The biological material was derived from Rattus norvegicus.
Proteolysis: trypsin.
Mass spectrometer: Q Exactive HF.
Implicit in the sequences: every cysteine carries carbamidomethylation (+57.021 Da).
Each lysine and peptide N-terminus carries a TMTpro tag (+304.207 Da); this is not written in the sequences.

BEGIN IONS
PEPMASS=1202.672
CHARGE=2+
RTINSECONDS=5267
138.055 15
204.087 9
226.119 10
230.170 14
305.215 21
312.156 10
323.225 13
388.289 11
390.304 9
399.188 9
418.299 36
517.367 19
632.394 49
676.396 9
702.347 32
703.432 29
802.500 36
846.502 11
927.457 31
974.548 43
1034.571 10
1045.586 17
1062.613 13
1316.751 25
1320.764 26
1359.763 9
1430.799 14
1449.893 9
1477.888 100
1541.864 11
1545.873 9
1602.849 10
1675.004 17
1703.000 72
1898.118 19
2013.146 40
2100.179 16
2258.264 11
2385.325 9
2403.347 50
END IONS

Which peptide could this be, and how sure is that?
1. LVDAVGDAKPQPVDSWV	99%

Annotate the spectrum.
- 226.119: int(PQ)
- 305.215: tag ion
- 312.156: int(PVD)
- 390.304: a1
- 399.188: int(PVDS)
- 418.299: b1
- 517.367: b2
- 632.394: b3
- 676.396: int(GDAK)
- 702.347: y6
- 703.432: b4
- 802.500: b5
- 927.457: y8
- 974.548: b7
- 1045.586: b8
- 1359.763: y9
- 1430.799: y10
- 1449.893: a9
- 1477.888: b9
- 1602.849: y12
- 1675.004: a11
- 1703.000: b11

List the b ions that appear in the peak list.
b1, b2, b3, b4, b5, b7, b8, b9 and b11.